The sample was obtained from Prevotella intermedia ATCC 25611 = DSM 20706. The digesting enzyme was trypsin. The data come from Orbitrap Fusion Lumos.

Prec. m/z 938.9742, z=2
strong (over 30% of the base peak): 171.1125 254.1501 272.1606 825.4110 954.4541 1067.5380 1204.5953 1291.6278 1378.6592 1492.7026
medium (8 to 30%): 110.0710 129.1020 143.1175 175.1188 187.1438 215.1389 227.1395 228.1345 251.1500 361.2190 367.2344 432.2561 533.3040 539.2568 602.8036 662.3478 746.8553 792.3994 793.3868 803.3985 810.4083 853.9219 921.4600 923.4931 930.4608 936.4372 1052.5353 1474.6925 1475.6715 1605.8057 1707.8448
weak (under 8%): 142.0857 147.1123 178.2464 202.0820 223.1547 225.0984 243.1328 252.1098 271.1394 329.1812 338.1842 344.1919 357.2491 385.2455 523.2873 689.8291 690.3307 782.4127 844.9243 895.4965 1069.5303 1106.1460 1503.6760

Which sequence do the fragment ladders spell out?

A precursor at m/z 938.9742 with charge 2+ means a neutral mass of 1875.934 Da.

y ladder as read from the C-terminus, with water plus a proton (19.018) as the base:
y1 175.1188: +156.1010 = R
y3 432.2561: +257.1373 = possibly E + K, or R + T
y4 533.3040: +101.0479 = T
y5 662.3478: +129.0438 = E
y6 825.4110: +163.0632 = Y
y7 954.4541: +129.0431 = E
y8 1067.5380: +113.0839 = L/I
y9 1204.5953: +137.0573 = H
y10 1291.6278: +87.0325 = S
y11 1378.6592: +87.0314 = S
y12 1492.7026: +114.0434 = N
Beyond the last y ion, up to the whole peptide (MH+): 384.24 = an unresolved gap

For the b series, read from the N-terminus and start from a proton (1.007):
b2 171.1125: +170.1052 = possibly A + V, or G + L/I
b3 272.1606: +101.0481 = T
b4 385.2455: +113.0849 = L/I
b(n) 810.4083: +425.1628 = an unresolved gap
b(n) 923.4931: +113.0848 = L/I
b(n) 1052.5353: +129.0422 = E

So far the sequence reads {170.1052}TLNSSHLEYET{257.1373}R, with masses in place of the unread parts. Each L may be isoleucine.

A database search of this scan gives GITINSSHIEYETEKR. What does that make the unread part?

GI weighs 170.106, for the gap of 170.1052.
EK weighs 257.138, for the gap of 257.1373.
The whole peptide comes to 1875.933 Da, against 1875.934 measured.

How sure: 99%
Annotation: imm. H 110.07 | a2 143.12 | b2 171.11 | y1 175.12 | int IT-CO 187.14 | int NS 202.08 | int IT 215.14 | int HI-CO 223.15 | int SH 225.10 | int IN 228.13 | int IE 243.13 | int HI 251.15 | b3-H2O 254.15 | b3 272.16 | int TIN 329.18 | int SHI 338.18 | a4 357.25 | b4-H2O 367.23 | b4 385.25 | y3 432.26 | y4 533.30 | y9++ 602.80 | y5 662.35 | y11++ 689.83 | y11++ 13C 690.33 | y12++ 746.86 | a8 782.41 | b8-H2O 792.40 | b8-NH3 793.39 | y13++ 803.40 | b8 810.41 | y6 825.41 | y14++ 853.92 | a9 895.50 | b9 923.49 | prec-NH3++ 930.46 | y7-H2O 936.44 | y7 954.45 | b10 1052.54 | y8 1067.54 | y9 1204.60 | y10 1291.63 | y11 1378.66 | y12-H2O 1474.69 | y12-NH3 1475.67 | y12 1492.70